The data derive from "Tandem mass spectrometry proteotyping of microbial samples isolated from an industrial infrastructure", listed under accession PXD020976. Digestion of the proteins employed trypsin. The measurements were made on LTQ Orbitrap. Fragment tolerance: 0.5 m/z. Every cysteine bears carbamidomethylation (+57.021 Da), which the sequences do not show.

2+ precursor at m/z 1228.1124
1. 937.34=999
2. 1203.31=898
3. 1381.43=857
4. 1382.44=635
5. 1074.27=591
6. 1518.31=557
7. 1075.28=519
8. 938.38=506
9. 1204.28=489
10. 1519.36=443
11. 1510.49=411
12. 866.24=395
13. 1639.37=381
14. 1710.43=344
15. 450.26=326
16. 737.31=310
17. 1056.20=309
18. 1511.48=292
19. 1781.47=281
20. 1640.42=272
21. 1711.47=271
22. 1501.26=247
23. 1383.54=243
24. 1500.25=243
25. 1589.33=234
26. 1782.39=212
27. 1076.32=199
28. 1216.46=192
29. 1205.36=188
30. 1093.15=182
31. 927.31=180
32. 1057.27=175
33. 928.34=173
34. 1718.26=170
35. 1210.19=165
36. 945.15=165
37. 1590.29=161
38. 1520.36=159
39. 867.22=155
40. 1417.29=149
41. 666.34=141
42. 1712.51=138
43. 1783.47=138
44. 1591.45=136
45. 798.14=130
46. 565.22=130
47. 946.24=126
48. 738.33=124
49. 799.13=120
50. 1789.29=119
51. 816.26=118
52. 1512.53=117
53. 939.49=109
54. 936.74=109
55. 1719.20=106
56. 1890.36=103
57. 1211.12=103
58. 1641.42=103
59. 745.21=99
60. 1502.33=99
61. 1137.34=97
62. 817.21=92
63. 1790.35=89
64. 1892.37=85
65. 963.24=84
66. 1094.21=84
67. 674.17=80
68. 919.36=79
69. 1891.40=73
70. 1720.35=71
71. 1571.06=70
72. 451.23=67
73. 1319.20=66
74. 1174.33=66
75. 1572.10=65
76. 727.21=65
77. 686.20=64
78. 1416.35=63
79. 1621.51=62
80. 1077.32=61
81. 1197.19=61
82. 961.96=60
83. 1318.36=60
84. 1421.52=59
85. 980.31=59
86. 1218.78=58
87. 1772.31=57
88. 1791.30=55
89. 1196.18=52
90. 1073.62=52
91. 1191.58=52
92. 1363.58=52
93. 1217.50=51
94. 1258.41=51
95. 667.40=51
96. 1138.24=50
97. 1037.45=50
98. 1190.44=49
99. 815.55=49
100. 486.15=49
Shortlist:
  FALQTLAAEEFPTVAEATDFGAR: 99%
PTMs: none; Theoretical neutral mass: 2454.2067 Da; Precursor error: +1.4 ppm; Intensity explained: 63%; Cleavages seen: 11 of 22; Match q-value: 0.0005; From protein: Beta sliding clamp (dnaN, A0A2A4ACH8); Order not fixed by the main ion series: F1-L6, F11-P12, T13-V14, A17-T18, F20-R23
Assignments: y4 (450.26), y4 13C (451.23), y5 (565.22), b6 (674.17), b7-H2O (727.21), y7 (737.31), y7 13C (738.33), b7 (745.21), b8-H2O (798.14), b8 (816.26), y8 (866.24), y8 13C (867.22), y9-H2O (919.36), b9-H2O (927.31), y9 (937.34), y9 13C (938.38), b9 (945.15), b9 13C (946.24), b10-H2O (1056.20), b10 (1074.27), y11 (1137.34), y11 13C (1138.24), b11-H2O (1203.31), b11-H2O 13C (1204.28), precursor-H2O 2+ (1218.78), b12 (1318.36), y13-H2O (1363.58), y13 (1381.43), y13 13C (1382.44), y14 (1510.49), y14 13C (1511.48), b14 (1518.31), b14 13C (1519.36), y15-H2O (1621.51), y15 (1639.37), y15 13C (1640.42), y16 (1710.43), y16 13C (1711.47), y17 (1781.47), y17 13C (1782.39)